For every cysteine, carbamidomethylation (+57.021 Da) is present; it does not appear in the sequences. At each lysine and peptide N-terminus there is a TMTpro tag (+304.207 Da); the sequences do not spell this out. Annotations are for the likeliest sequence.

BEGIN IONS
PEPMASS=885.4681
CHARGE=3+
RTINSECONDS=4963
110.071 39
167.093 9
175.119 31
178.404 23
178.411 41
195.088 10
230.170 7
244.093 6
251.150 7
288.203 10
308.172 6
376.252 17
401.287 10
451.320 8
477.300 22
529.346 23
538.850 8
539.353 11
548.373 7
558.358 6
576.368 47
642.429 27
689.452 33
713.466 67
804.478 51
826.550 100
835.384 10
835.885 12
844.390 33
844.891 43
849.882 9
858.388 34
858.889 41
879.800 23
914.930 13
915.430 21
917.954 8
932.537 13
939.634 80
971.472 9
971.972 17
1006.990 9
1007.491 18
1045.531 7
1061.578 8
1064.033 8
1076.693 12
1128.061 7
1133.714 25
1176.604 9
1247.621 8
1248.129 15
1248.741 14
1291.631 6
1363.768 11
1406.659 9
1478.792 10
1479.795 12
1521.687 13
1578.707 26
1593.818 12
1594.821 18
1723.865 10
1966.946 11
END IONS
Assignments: y1 +R (175.119), y2 +I (288.203), y3 +I (401.287), y4 +Q (529.346), y5 +L (642.429), y6 +A (713.466), y7 +L (826.550), y8 +L (939.634), y9 +H (1076.693), y9++ (538.850), y10 +G (1133.714), y11 +D (1248.741), y12 +D (1363.768), y13 +D (1478.792), y14 +D (1593.818), b1 +A (376.252), b2 +T (477.300), b3 +V (576.368), b4 +L (689.452), b5 +D (804.478), b6 +Q (932.537), b7 +E (1061.578), b8 +D (1176.604), b9 +D (1291.631), b10 +D (1406.659), b11 +D (1521.687), b12 +G (1578.707), b13++ +H (858.388), b14++ +L (914.930), b15++ +L (971.472), b16++ +A (1006.990), b3-H2O (558.358), b13-NH3++ (849.882), a3 (548.373), precursor-NH3+++ (879.800), GH-CO internal (167.093), GH internal (195.088), DQ internal (244.093), HL internal (251.150), GHL internal (308.172), immonium H (110.071), b13++ 13C (858.889), b14++ 13C (915.430), b15++ 13C (971.972), b16++ 13C (1007.491), y13 13C (1479.795), y14 13C (1594.821)
Best candidate: ATVLDQEDDDDGHLLALQIIR 99%
Matched intensity: 79% | Cleavages seen: 20 of 20 | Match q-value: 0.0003 | Measured neutral mass: 2653.382 Da | Cleavage: one end was not made by the enzyme | Order not shown by the fragments: none

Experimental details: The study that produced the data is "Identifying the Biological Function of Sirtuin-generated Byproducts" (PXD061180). The sample was obtained from Homo sapiens. The sample: strain: HCT116; material: cell lysate; extract: soluble fraction after 48-58 °C heat gradient; multiplexed treatments: water control, O-acetyl-ADP-ribose, ADP-ribose, nicotinamide, NAD, AMP (1 mM each). Proteolysis: trypsin. Acquisition details: instrument Orbitrap Fusion Lumos, fragmentation HCD.